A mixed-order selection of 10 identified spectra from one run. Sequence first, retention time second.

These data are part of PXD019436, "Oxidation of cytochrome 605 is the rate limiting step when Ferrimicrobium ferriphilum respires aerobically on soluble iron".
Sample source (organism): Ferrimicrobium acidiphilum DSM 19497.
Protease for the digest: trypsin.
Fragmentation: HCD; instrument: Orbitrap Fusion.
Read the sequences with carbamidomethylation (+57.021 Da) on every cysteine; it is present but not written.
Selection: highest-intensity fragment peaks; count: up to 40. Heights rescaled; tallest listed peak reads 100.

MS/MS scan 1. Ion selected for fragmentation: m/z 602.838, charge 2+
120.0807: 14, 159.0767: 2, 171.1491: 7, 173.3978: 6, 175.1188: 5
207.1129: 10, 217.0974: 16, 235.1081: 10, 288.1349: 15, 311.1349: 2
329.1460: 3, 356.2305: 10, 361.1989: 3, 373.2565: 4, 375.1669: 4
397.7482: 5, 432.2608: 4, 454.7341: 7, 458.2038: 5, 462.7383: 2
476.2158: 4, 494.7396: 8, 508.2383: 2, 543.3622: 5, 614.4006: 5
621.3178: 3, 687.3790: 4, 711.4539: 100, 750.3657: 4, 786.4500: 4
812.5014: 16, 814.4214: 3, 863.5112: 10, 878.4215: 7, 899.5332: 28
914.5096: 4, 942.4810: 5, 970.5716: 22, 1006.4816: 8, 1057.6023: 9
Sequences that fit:
1. FSASTPAAVVVR	99%
Explained peaks: imm(F) at 120.08, int(SA) at 159.08, y1 at 175.12, a2 at 207.11, b2-H2O at 217.10, b2 at 235.11, b3-H2O at 288.13, y7(2+) at 356.23, y3 at 373.26, b4-H2O at 375.17, y8-H2O(2+) at 397.75, b5-H2O at 476.22, y5 at 543.36, y6 at 614.40, y7 at 711.45, y8 at 812.50, y9 at 899.53, y10 at 970.57, y11 at 1057.60
Probably co-isolated: VVQQELM[Oxidation]WR (2+, m/z 602.81): y2 at 361.20, y3 at 508.24, y4 at 621.32, y5 at 750.37, y6 at 878.42, y7 at 1006.48
Recorded at 27.3 min

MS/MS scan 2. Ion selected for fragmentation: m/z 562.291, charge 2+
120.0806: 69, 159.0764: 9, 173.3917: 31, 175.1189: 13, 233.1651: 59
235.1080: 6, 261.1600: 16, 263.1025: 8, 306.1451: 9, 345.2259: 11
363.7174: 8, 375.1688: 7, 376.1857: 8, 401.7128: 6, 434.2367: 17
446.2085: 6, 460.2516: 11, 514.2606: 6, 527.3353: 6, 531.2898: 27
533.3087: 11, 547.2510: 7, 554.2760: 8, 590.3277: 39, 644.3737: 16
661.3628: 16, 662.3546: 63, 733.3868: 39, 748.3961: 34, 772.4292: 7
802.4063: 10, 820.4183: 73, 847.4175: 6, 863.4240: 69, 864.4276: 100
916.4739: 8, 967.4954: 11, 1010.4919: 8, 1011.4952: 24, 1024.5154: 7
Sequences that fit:
1. LFDSAGVATSR	99%
Explained peaks: imm(F) at 120.08, int(SA) at 159.08, y1 at 175.12, a2 at 233.17, int(FD-CO) at 235.11, b2 at 261.16, int(FD) at 263.10, b3 at 376.19, y4 at 434.24, y5 at 533.31, y6 at 590.33, y7 at 661.36, y8 at 748.40, y9 at 863.42, y10 at 1010.49
Recorded at 24.8 min

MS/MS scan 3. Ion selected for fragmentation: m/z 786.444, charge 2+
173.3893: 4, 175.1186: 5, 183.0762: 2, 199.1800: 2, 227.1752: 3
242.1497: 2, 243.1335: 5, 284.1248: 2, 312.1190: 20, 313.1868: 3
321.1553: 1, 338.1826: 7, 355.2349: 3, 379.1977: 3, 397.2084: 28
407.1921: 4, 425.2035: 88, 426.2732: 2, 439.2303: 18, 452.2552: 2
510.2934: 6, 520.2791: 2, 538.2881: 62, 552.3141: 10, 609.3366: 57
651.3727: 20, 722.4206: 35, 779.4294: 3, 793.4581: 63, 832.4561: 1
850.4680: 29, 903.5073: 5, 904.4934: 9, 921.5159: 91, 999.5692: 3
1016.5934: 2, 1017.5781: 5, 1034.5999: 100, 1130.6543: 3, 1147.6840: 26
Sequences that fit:
1. [Gln->pyro-Glu]-QAELLLQALGLTYR	99%
Explained peaks: y1 at 175.12, b2 at 183.08, int(LL-CO) at 199.18, int(LL) at 227.18, int(LQ) at 242.15, int(EL) at 243.13, a3 at 284.12, b3 at 312.12, int(LQA) at 313.19, y2-NH3 at 321.16, y2 at 338.18, int(LLQ) at 355.23, a4 at 397.21, b4-H2O at 407.19, b4 at 425.20, int(LLQA) at 426.27, y3 at 439.23, y8-H2O(2+) at 452.26, a5 at 510.29, b5-H2O at 520.28, b5 at 538.29, y4 at 552.31, y5 at 609.34, b6 at 651.37, y6 at 722.42, b7 at 779.43, y7 at 793.46, b8-H2O at 832.46, b8 at 850.47, y8-H2O at 903.51, y8-NH3 at 904.49, y8 at 921.52, y9-H2O at 1016.59, y9-NH3 at 1017.58, y9 at 1034.60, y10-NH3 at 1130.65, y10 at 1147.68
Recorded at 59.0 min

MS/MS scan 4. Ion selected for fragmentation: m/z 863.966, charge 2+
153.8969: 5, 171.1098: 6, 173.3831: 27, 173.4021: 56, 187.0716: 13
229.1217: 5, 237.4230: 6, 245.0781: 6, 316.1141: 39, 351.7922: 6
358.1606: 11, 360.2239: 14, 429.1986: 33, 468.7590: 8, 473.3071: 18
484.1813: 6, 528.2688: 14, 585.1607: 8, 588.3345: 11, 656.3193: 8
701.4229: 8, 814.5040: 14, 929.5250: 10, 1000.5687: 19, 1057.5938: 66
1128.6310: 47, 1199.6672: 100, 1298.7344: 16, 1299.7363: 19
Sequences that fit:
1. ADELVAAGADILDIGGVK	99%
Explained peaks: b2 at 187.07, int(DE) at 245.08, b3 at 316.11, int(DEL) at 358.16, y4 at 360.22, b4 at 429.20, y5 at 473.31, b5 at 528.27, y6 at 588.33, y7 at 701.42, y8 at 814.50, y9 at 929.53, y10 at 1000.57, y11 at 1057.59, y12 at 1128.63, y13 at 1199.67, y14 at 1298.73, y14+i at 1299.74
Recorded at 41.9 min

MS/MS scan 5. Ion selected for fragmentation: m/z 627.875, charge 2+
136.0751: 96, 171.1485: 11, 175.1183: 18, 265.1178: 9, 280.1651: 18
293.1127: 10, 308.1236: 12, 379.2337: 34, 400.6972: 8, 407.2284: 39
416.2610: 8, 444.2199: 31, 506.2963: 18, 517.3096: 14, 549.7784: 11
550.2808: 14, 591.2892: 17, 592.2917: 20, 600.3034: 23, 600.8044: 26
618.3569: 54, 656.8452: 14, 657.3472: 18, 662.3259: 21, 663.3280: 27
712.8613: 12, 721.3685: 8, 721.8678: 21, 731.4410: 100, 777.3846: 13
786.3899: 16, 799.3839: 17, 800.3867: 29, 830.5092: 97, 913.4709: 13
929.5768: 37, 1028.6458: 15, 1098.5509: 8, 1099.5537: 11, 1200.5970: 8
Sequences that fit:
1. EPVVVITTGALR	99%
Explained peaks: y1 at 175.12, b4-H2O at 407.23, y4 at 416.26, b5-H2O at 506.30, y5 at 517.31, y6 at 618.36, y7 at 731.44, y8 at 830.51, y9 at 929.58, y10 at 1028.65
Probably co-isolated: SGYEELTGQLHAFPGDR (3+, m/z 626.30): b3 at 308.12, y4 at 444.22, y5 at 591.29, y6 at 662.33, y7 at 799.38
Recorded at 31.5 min

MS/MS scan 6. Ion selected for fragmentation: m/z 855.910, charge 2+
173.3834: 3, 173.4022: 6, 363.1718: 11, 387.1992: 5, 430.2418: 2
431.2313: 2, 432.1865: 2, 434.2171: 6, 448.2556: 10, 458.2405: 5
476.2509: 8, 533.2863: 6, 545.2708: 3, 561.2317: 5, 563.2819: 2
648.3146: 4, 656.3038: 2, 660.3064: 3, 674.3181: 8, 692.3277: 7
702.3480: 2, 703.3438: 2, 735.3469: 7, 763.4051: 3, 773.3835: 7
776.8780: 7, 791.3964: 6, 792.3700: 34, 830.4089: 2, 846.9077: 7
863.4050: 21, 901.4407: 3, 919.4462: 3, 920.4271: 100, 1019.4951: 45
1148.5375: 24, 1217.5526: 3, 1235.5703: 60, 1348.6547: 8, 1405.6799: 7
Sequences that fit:
1. ASFGLSEVGAGSDVAGMR	99%
Explained peaks: b4 at 363.17, y4 at 434.22, a5 at 448.26, b5-H2O at 458.24, b5 at 476.25, y5 at 533.29, b6-H2O at 545.27, b6 at 563.28, y6 at 648.31, b7-H2O at 674.32, b7 at 692.33, y15(2+) at 703.34, y7 at 735.35, a8 at 763.41, b8-H2O at 773.38, y16(2+) at 776.88, b8 at 791.40, y8 at 792.37, b9-H2O at 830.41, prec-H2O(2+) at 846.91, y9 at 863.41, b10-H2O at 901.44, b10 at 919.45, y10 at 920.43, y11 at 1019.50, y12 at 1148.54, y13-H2O at 1217.55, y13 at 1235.57, b15 at 1348.65, b16 at 1405.68
Recorded at 32.7 min

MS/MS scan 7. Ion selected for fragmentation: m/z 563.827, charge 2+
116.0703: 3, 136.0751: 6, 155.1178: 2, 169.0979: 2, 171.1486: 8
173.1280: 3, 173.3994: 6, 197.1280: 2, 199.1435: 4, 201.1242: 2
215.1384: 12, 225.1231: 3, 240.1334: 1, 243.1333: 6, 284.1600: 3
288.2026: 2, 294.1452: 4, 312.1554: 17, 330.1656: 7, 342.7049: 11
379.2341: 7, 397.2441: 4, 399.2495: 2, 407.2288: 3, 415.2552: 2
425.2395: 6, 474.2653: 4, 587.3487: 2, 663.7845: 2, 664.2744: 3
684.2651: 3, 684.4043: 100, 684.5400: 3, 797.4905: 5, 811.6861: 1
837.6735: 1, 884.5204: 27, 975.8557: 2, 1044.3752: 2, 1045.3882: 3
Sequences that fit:
1. ELSIPLGELR	99%
Explained peaks: int(LS-CO) at 173.13, int(LS) at 201.12, a2 at 215.14, b2-H2O at 225.12, b2 at 243.13, y2 at 288.20, b3-H2O at 312.16, b3 at 330.17, y6(2+) at 342.70, y7(2+) at 399.25, b4-H2O at 425.24, y4 at 474.27, y5 at 587.35, y6 at 684.40, y7 at 797.49, y8 at 884.52
Recorded at 35.5 min

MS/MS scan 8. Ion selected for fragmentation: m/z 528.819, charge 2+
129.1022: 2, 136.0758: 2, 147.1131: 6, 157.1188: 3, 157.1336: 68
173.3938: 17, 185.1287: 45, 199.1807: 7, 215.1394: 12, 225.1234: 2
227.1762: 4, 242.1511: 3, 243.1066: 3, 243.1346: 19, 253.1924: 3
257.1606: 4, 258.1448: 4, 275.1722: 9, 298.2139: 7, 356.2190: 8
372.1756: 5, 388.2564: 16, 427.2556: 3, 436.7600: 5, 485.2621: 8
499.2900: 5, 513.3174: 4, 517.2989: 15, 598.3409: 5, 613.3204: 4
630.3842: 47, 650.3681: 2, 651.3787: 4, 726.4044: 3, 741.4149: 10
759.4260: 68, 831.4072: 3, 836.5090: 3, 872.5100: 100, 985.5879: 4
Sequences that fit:
1. ALLELELQK	99%
Explained peaks: y1-H2O at 129.10, y1 at 147.11, a2 at 157.13, b2 at 185.13, int(LL-CO) at 199.18, int(LE-CO) at 215.14, int(LE-H2O) at 225.12, int(LL) at 227.18, int(LQ) at 242.15, int(LE) at 243.13, y2-H2O at 257.16, y2-NH3 at 258.14, y2 at 275.17, b3 at 298.21, int(LLE) at 356.22, int(ELE) at 372.18, y3 at 388.26, b4 at 427.26, y7(2+) at 436.76, int(LELE) at 485.26, y4-H2O at 499.29, y4 at 517.30, y5 at 630.38, b6-H2O at 651.38, y6-H2O at 741.41, y6 at 759.43, y7 at 872.51, y8 at 985.59
Recorded at 33.0 min

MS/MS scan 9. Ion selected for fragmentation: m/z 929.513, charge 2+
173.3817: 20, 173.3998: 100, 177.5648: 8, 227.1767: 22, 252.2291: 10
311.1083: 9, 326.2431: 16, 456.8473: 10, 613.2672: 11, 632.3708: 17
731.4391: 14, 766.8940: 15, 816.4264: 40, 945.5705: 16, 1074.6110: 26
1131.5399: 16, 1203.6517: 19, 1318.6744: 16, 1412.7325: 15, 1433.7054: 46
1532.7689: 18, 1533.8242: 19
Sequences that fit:
1. ILVVDDEETLVDTLKR	99%
Explained peaks: b2 at 227.18, b3 at 326.24, y5 at 632.37, y6 at 731.44, y13(2+) at 766.89, y14(2+) at 816.43, y8 at 945.57, y9 at 1074.61, y10 at 1203.65, y11 at 1318.67, y12 at 1433.71, y13 at 1532.77
Recorded at 36.1 min

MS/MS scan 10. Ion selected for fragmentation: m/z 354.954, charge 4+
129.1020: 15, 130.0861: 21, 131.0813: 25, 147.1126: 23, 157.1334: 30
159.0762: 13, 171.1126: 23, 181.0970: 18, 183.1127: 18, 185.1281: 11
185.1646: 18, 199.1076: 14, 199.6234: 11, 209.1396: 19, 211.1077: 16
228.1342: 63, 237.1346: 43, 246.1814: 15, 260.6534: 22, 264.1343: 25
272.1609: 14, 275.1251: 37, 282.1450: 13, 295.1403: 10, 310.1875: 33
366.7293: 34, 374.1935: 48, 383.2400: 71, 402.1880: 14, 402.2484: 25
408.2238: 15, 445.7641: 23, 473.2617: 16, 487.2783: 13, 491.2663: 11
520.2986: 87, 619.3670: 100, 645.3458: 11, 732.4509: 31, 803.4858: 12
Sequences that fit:
1. INPTTSAIVHHVK	99%
Explained peaks: y1-H2O at 129.10, y1-NH3 at 130.09, int(SA-CO) at 131.08, y1 at 147.11, int(AI-CO) at 157.13, int(SA) at 159.08, int(PT-CO) at 171.11, int(PT-H2O) at 181.10, int(AI) at 185.13, int(PT) at 199.11, int(VH-CO) at 209.14, b2-NH3 at 211.11, b2 at 228.13, int(VH) at 237.13, y2 at 246.18, y4(2+) at 260.65, int(SAI) at 272.16, int(HH) at 275.13, y5(2+) at 310.19, y6(2+) at 366.73, int(VHH) at 374.19, y3 at 383.24, y7(2+) at 402.25, b4-H2O at 408.22, y8(2+) at 445.76, int(VHHV) at 473.26, y9-H2O(2+) at 487.28, y4 at 520.30, y5 at 619.37, y6 at 732.45, y7 at 803.49
Recorded at 20.0 min